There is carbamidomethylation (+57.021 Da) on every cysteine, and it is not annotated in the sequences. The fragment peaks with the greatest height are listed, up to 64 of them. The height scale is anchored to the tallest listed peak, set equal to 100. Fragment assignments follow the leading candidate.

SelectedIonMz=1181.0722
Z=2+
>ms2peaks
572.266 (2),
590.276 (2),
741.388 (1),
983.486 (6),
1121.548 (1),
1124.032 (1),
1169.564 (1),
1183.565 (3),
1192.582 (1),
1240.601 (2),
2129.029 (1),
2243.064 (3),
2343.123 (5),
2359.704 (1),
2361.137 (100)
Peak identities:
2361.137,prec
572.266,b5
Best candidate: QENISKSSGYSKQTNYSNTPK - about even

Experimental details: Sample source (organism): Mus musculus. Sample conditions: treatment: proximity-dependent biotinylation of Lima1 interactors; extract: anti-biotin antibody enrichment of biotinylated peptides. The protein sample was treated with trypsin for digestion. The data come from timsTOF Pro. Fragment peaks have been charge-reduced to 1+ wherever their charge could be determined.